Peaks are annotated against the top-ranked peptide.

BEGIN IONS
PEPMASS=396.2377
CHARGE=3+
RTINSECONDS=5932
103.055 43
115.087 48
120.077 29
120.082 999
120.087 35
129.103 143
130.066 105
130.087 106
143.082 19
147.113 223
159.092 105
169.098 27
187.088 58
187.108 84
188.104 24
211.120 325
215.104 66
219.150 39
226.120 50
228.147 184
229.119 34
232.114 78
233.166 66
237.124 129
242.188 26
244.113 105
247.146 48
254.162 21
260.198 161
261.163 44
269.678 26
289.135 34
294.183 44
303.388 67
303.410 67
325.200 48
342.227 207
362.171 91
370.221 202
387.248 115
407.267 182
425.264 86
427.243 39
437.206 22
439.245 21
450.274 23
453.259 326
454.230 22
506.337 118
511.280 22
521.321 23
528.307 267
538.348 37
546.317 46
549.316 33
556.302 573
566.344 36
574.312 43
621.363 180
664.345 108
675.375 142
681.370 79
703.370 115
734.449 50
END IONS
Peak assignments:
  147.113 y(1) +K
  260.198 y(2) +L
  407.267 y(3) +F
  506.337 y(4) +V
  621.363 y(5) +D
  734.449 y(6) +L
  228.147 b(2) +AR
  325.200 b(3) +P
  453.259 b(4) +Q
  566.344 b(5) +L
  681.370 b(6) +D
  129.103 y(1)-18
  130.087 y(1)-17
  242.188 y(2)-18
  211.120 b(2)-17
  549.316 b(5)-17
  664.345 b(6)-17
  425.264 a(4)
  538.348 a(5)
  187.108 int DV-28
  215.104 int DV
  219.150 int VF-28
  226.120 int PQ
  229.119 int LD
  233.166 int FL-28
  247.146 int VF
  254.162 int RP
  261.163 int FL
  362.171 int DVF
  454.230 int PQLD
  120.082 immonium F
Likeliest peptide: ARPQLDVFLK
Reliability: near certain, 99%
Elemental formula: C55H91N15O14 | Precursor mass error: +3.6 ppm | Explained intensity: 58% | Bond coverage: 8 of 9 | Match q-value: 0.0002 | Organism: Drosophila melanogaster | Neutral mass: 1185.691 Da | Specificity: one end was not made by the enzyme | Residues the ladder does not order: A1-R2

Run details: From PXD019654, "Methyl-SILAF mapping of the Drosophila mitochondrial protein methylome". The material is from Drosophila melanogaster. Digestion of the proteins employed trypsin. Precursors were fragmented using HCD.